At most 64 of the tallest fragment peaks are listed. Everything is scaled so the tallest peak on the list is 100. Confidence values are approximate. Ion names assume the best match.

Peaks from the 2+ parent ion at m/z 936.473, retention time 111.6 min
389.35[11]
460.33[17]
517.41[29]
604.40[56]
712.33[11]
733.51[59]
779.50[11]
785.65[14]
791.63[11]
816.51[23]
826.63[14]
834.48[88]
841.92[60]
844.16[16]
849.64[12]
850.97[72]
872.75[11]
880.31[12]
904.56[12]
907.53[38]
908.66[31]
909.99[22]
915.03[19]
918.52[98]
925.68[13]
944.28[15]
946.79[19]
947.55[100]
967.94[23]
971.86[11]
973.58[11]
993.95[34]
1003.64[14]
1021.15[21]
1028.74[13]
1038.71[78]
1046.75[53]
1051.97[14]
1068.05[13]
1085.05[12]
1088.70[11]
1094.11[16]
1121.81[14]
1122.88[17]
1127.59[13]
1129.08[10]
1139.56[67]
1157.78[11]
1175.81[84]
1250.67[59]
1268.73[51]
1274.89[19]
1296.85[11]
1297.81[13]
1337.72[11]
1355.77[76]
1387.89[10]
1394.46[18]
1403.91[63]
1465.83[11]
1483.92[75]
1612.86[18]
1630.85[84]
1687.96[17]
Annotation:
389.35	y3 +FGR(+10.01)
460.33	y4 +A
517.41	y5 +G
604.40	y6 +S
733.51	y7 +E
834.48	y8 +T
947.55	y9 +L
1046.75	y10 +V
1175.81	y11 +E
1274.89	y12 +V
1403.91	y13 +E
850.97	y16(2+) +PTV
826.63	b8
925.68	b9 +V
1038.71	b10 +L
1139.56	b11 +T
1268.73	b12 +E
1355.77	b13 +S
1483.92	b15 +GA
1630.85	b16 +F
1687.96	b17 +G
816.51	y8-18
1028.74	y10-18
1157.78	y11-18
907.53	b9-18
1121.81	b11-18
1250.67	b12-18
1337.72	b13-18
1465.83	b15-18
1612.86	b16-18
Plausible peptides:
1) GNPTVEVEVLTESGAFGR(+10.01), near certain
Elemental formula: C74[13C]6H128N18[15N]4O29; Calculated mass: 1870.9300 Da; Taxon: Staphylococcus aureus; Neutral mass: 1870.931 Da; Residues whose order the peaks leave open: G1-N2, P3-V5

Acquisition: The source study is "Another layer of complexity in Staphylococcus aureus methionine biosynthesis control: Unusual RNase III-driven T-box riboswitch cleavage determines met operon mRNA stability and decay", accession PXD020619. Origin (species): Staphylococcus aureus subsp. aureus str. Newman. Enzyme: trypsin. Fragmentation was done with CID. MS2 resolution: low (0.5 m/z tolerance).